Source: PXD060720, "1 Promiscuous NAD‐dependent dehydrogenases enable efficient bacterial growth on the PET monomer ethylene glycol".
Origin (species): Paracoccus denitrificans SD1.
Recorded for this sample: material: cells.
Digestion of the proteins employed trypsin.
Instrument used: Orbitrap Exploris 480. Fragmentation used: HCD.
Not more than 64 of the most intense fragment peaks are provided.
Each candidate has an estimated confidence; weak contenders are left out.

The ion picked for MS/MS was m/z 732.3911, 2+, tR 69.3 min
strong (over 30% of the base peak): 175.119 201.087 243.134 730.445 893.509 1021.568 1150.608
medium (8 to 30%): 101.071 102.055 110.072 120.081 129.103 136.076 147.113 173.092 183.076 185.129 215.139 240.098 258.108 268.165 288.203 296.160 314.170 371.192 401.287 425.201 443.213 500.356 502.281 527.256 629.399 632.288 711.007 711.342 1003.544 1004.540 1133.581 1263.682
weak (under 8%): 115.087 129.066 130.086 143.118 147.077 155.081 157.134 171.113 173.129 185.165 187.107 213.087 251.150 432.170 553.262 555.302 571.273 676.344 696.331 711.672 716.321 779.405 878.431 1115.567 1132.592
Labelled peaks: y1 +R 175.12, y2 +I 288.20, y3 +I 401.29, y4 +V 500.36, y5 +E 629.40, y6 +T 730.45, y7 +Y 893.51, y8 +Q 1021.57, y9 +E 1150.61, b2 +EA 201.09, b3 +L 314.17, b4 +E 443.21, b5 +Q 571.27, y8-17 1004.54, y8-18^2 502.28, y9-18 1132.59, y9-17 1133.58, b2-18 183.08, b3-18 296.16, b4-18 425.20, b5-18 553.26, b6-18 716.32, a1 102.06, a2 173.09, internal-AL-28 157.13, internal-AL 185.13, internal-LE-28 215.14, internal-EQ-18 240.10, internal-LE 243.13, internal-EQ 258.11, internal-LEQ 371.19, imm(Q) 101.07, imm(Y) 136.08
What it could be:
1. EALEQYTEVIIR, 99%
Mass error: +0.6 ppm
Bonds covered: 10 of 11
Protein's organism: Paracoccus denitrificans
Precursor neutral mass: 1462.768 Da
Stretches of unproven order: E1-A2